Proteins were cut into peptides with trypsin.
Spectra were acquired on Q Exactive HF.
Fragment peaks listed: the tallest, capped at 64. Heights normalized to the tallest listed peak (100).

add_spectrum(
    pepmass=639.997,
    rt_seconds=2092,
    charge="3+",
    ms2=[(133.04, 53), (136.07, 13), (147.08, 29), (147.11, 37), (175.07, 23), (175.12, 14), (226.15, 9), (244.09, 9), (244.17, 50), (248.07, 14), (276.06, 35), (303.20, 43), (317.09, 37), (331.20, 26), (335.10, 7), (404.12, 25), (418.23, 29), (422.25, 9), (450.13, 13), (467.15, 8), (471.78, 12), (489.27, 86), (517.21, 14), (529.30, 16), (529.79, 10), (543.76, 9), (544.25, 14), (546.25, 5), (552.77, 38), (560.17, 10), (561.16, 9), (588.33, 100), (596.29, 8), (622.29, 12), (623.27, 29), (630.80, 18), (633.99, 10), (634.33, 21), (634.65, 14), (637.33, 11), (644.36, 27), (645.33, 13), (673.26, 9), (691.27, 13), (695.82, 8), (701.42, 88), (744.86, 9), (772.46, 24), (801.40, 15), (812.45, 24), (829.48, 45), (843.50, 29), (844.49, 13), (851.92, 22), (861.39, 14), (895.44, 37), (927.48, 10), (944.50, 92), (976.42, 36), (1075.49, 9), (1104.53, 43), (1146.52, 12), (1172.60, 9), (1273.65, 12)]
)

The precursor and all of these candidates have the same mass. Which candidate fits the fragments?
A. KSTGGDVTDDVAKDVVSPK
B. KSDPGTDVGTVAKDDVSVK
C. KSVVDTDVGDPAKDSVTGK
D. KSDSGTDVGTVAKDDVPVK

Result: A, KSTGGDVTDDVAKDVVSPK.

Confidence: 99%
Explained peaks:
| m/z | ion |
|---|---|
| 244.17 | y2 |
| 147.11 | y1 |
| 895.44 | y18²⁺ |
| 976.42 | b10 |
| 843.50 | y8 |
| 644.36 | y6 |
| 331.20 | y3 |
| 772.46 | y7 |
| 851.92 | y17²⁺ |
| 634.33 | parent-NH3³⁺ |
| 529.30 | y10²⁺ |
| 801.40 | y16²⁺ |
| 861.39 | b9 |
| 645.33 | b7 |
| 471.78 | y9²⁺ |
| 1273.65 | y12 |
| 1146.52 | b12 |
| 637.33 | y12²⁺ |
| 633.99 | parent-H2O³⁺ |
| 744.86 | b15²⁺ |
| 1075.49 | b11 |
| 226.15 | y2-H2O |
| 1172.60 | y11 |
| 422.25 | y8²⁺ |
| 546.25 | b6 |